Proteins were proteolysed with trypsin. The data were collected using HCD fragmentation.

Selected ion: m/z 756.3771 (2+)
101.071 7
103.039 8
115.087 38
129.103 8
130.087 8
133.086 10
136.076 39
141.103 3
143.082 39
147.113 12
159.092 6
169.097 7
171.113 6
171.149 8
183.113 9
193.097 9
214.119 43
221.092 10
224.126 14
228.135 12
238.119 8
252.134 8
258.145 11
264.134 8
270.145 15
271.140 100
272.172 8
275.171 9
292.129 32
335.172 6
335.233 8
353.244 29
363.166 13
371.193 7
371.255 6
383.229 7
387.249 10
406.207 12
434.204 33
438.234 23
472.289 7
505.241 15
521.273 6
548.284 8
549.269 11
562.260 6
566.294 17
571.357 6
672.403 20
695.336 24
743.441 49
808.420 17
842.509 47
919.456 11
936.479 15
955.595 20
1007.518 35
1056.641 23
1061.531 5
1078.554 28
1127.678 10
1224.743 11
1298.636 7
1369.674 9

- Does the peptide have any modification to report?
  Affirmative: carbamylation on the N-terminus.

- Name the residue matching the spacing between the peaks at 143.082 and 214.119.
  Measured gap 71.037 versus residue mass 71.037: a match to alanine (A).

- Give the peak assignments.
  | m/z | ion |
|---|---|
| 147.11 | y1 |
| 275.17 | y2 |
| 438.23 | y3 |
| 566.29 | y4 |
| 695.34 | y5 |
| 808.42 | y6 |
| 936.48 | y7 |
| 1007.52 | y8 |
| 1078.55 | y9 |
| 1298.64 | y11 |
| 1369.67 | y12 |
| 143.08 | b1 |
| 214.12 | b2 |
| 271.14 | b3 |
| 434.20 | b4 |
| 505.24 | b5 |
| 129.10 | y1-H2O |
| 130.09 | y1-NH3 |
| 258.15 | y2-NH3 |
| 548.28 | y4-H2O |
| 549.27 | y4-NH3 |
| 919.46 | y7-NH3 |
| 1061.53 | y9-NH3 |
| 115.09 | a1 |
| 406.21 | a4 |
| 193.10 | internal GY-CO |
| 221.09 | internal GY |
| 264.13 | internal QY-CO |
| 292.13 | internal QY |
| 363.17 | internal AGYA |
| 371.19 | internal QLE |
| 101.07 | Imm-Q |
| 136.08 | Imm-Y |

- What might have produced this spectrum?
  [+43.0058]-VAGYAAQLEQYQK (confidence 90%)

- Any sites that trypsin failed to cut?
  None.

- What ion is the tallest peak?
  The peak at m/z 271.140 belongs to b3, i.e. the first 3 residues (VAG), charge 1+.

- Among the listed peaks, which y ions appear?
  y1, y2, y3, y4, y5, y6, y7, y8, y9, y11 and y12.